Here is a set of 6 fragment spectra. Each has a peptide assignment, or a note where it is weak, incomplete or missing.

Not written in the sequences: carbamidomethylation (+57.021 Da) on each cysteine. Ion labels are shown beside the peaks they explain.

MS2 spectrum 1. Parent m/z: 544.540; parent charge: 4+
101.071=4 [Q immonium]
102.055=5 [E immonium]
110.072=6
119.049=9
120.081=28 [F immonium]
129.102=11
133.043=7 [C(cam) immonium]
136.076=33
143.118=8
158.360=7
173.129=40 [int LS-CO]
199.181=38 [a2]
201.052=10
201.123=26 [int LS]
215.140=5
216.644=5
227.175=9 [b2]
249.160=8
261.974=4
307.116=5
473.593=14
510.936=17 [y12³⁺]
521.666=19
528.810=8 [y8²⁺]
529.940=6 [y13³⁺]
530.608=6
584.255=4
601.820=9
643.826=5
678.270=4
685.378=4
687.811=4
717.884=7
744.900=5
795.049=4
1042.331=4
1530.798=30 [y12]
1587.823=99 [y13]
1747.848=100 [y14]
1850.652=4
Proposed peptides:
1) LLSLCGPFDDNIKQLERR isolated at M+1 (0.45)
2) other (0.55)

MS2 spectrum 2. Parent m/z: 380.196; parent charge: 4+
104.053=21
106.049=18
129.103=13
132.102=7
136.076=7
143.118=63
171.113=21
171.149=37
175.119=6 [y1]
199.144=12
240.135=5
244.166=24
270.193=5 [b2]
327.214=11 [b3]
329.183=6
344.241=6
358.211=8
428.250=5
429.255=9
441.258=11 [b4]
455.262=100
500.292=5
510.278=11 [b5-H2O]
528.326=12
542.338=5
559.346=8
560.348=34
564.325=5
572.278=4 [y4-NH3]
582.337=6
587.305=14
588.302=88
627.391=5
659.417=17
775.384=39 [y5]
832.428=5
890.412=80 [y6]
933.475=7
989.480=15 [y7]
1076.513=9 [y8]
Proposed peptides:
1) RLGNSVDWERER isolated at M+1 (0.99)
Mods: none | Theoretical neutral mass: 1515.7542 Da

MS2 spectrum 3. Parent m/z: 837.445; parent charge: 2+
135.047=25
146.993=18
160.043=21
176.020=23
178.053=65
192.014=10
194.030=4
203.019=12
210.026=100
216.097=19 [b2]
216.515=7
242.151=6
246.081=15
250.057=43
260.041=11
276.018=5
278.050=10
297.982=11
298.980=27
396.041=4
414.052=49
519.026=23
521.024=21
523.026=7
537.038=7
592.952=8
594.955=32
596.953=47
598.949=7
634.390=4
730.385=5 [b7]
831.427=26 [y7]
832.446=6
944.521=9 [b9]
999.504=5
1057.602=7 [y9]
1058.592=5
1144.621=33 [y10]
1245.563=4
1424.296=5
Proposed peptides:
1) NTNSLSLITQNNINK (0.85)
2) other (0.15)
Mods: none | Theoretical neutral mass: 1672.8744 Da

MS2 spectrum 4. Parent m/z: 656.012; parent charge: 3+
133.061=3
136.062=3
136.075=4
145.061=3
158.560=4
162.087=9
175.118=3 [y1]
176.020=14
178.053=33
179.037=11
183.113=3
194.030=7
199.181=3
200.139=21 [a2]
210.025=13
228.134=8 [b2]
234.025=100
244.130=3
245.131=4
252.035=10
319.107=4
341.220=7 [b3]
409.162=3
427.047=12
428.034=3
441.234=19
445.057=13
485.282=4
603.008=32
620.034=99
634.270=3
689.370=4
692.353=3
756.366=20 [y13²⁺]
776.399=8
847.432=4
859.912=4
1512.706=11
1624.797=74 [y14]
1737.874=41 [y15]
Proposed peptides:
1) NLILEENALGDHSRVER isolated at M+1 (0.35)
2) other (0.65)

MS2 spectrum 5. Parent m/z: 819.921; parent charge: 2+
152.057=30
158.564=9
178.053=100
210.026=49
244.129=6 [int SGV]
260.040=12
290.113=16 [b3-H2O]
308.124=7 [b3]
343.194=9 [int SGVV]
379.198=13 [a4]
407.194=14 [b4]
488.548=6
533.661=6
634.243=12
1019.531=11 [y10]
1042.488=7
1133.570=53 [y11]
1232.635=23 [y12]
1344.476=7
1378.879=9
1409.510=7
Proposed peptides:
1) YSGVVNSGDTVLNSVK (0.90)
Mods: none | Theoretical neutral mass: 1637.8261 Da

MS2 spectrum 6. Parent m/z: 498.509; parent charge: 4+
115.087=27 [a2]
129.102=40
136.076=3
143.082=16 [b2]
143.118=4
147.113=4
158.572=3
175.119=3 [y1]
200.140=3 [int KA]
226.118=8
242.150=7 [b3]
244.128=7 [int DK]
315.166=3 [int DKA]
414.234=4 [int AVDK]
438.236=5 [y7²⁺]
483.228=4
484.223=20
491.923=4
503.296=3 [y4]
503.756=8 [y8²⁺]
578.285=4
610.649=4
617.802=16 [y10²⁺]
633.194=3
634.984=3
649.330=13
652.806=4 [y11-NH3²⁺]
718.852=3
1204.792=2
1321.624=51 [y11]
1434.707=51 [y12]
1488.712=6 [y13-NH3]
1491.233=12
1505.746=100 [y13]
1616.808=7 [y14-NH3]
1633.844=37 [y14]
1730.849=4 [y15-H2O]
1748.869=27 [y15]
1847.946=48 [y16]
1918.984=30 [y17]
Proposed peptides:
1) AAVDKALSNNMTRDTLNR isolated at M+1 (0.99)
Mods: none | Theoretical neutral mass: 1989.0062 Da

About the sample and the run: The specimen is from Escherichia coli. Enzymatic digestion was performed using trypsin. The mass spectrometer was Q Exactive Plus. Multiply charged fragments may be listed at their singly charged m/z, since the data were charge-deconvoluted.